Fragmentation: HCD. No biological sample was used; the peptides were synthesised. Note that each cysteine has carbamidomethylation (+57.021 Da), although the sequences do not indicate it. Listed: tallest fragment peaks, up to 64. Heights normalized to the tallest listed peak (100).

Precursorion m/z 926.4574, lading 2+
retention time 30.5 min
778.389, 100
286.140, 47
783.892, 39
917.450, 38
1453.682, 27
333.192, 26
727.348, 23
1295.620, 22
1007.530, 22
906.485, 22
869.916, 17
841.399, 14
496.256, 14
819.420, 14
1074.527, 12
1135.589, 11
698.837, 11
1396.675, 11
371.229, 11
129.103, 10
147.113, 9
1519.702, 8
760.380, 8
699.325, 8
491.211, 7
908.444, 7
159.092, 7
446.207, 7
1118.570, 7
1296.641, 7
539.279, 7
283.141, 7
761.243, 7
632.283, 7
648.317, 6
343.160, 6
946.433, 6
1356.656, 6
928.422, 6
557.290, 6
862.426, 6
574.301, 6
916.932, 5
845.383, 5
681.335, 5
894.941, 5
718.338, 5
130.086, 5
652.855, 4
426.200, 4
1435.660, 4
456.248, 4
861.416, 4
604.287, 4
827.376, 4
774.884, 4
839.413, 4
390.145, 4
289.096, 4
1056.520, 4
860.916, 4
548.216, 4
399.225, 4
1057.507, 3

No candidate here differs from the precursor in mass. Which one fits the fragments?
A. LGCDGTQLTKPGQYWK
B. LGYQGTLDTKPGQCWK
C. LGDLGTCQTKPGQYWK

Choose C, LGDLGTCQTKPGQYWK. Ion types: b and y; matched: 14 for A, 6 for B and 25 for C.

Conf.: confident
Fragment matches:
  129.103 y1-18
  130.086 y1-17
  147.113 y1
  159.092 immonium W
  283.141 PGQ internal
  286.140 b3
  289.096 CQ internal
  333.192 y2
  343.160 GDLG internal
  371.229 a4
  390.145 TCQ internal
  399.225 b4
  446.207 PGQY internal
  456.248 b5
  496.256 y3
  539.279 b6-18
  557.290 b6
  632.283 PGQYW internal
  648.317 y10^2
  681.335 y5
  698.837 y11^2
  718.338 y12-18^2
  727.348 y12^2
  774.884 y13-18^2
  778.389 y6
  783.892 y13^2
  827.376 b8-18
  841.399 y14^2
  845.383 b8
  860.916 y15-18^2
  861.416 y15-18^2 M+1
  869.916 y15^2
  906.485 y7
  917.450 prec-18^2
  928.422 b9-18
  946.433 b9
  1007.530 y8
  1056.520 b10-18
  1057.507 b10-17
  1074.527 b10
  1118.570 y9-17
  1135.589 y9
  1295.620 y10
  1356.656 b13
  1396.675 y11
  1453.682 y12